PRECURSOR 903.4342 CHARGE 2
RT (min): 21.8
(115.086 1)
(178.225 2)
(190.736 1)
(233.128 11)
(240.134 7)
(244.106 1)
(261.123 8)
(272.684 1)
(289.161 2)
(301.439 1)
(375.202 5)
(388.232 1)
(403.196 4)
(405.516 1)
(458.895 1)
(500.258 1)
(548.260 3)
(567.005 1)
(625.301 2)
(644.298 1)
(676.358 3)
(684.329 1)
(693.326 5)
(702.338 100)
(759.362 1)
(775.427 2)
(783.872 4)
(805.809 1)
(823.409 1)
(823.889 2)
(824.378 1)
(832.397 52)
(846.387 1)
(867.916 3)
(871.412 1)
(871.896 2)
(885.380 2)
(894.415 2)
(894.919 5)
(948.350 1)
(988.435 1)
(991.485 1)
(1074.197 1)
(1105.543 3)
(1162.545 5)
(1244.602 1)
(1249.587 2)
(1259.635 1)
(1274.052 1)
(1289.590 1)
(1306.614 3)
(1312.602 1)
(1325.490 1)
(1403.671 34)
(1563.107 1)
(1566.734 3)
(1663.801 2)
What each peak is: y3 +GGR = 289.161, y4 +V = 388.232, y5 +C[Carbamidomethyl] = 548.260, y6 +K = 676.358, y7 +V = 775.427, y9 +SE = 991.485, y11 +GG = 1105.543, y13 +SG = 1249.587, y13++ = 625.301, y14 +G = 1306.614, y15 +P = 1403.671, y15++ = 702.338, y16 +Y = 1566.734, y16++ = 783.872, y17 +P = 1663.801, y17++ = 832.397, y18++ +A = 867.916, b3 +AAP = 240.134, b4 +Y = 403.196, b5 +P = 500.258, b7 +GS = 644.298, b16++ = 759.362, y14-NH3 = 1289.590, y15-H2O++ = 693.326, y17-NH3++ = 823.889, a2 = 115.086, a4 = 375.202, prec-H2O++ = 894.415, prec-NH3++ = 894.919, int PY-CO = 233.128, int PY = 261.123
Peptide: AAPYPGSGGGSEVKC[Carbamidomethyl]VGGR
How sure: almost certain, 99%
Modifications: carbamidomethylation on C15
Chemical formula: C75H120N24O26S
Calculated monoisotopic mass: 1804.8526 Da
Precursor error: +0.7 ppm
Intensity explained: 89%
Cleavages seen: 14 of 18

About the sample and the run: Experimental condition: run type: standard. Peptide fragmentation: HCD. The sample consists of synthetic peptides.